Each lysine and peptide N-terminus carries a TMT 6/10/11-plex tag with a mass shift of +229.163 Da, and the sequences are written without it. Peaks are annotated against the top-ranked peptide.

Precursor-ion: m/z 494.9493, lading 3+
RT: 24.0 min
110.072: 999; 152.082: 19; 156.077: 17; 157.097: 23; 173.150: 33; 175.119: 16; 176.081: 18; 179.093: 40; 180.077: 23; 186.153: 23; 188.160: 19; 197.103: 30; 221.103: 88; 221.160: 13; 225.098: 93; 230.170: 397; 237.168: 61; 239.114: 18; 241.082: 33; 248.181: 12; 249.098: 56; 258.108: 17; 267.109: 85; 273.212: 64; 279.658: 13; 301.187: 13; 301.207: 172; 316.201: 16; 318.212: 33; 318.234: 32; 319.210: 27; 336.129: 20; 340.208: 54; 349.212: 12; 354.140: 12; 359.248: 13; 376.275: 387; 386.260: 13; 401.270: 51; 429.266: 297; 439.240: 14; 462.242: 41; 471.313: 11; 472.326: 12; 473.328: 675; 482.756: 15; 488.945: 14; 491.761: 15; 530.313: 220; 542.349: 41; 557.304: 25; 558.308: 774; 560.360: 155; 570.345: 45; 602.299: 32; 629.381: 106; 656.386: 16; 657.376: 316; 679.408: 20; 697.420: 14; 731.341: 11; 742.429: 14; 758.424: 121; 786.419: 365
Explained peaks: 376.275 y(1) | 473.328 y(2) | 237.168 y(2)++ | 560.360 y(3) | 697.420 y(4) | 349.212 y(4)++ | 301.207 b(1) | 429.266 b(2) | 558.308 b(3) | 657.376 b(4) | 786.419 b(5) | 462.242 b(6)++ | 359.248 y(1)-NH3 | 542.349 y(3)-H2O | 679.408 y(4)-H2O | 340.208 y(4)-H2O++ | 273.212 a(1) | 401.270 a(2) | 530.313 a(3) | 629.381 a(4) | 758.424 a(5) | 488.945 prec-H2O+++ | 197.103 int HS-CO | 225.098 int HS | 239.114 int EH-CO | 249.098 int EH-H2O | 258.108 int QE | 267.109 int EH | 336.129 int EHS-H2O | 354.140 int EHS | 110.072 immonium H | 230.170 whole tag
Possible identities:
1. AQEVEHSPK - confident
Modified residues: only the fixed ones
Molecular formula: C59[13C]8H109N15[15N]2O20
Share of listed intensity explained: 89%
Bond coverage: 8 of 8
Protein match: Poly [ADP-ribose] polymerase (KIW84_074439, A0A9D4VTX5)
Location: 31-39

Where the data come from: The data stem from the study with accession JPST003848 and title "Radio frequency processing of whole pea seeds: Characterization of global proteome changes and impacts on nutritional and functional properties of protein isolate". The biological material was derived from Lathyrus oleraceus subsp. oleraceus. Sample details: material: seed protein isolate. Enzyme: trypsin. Mass spectrometer Q Exactive, fragmentation HCD.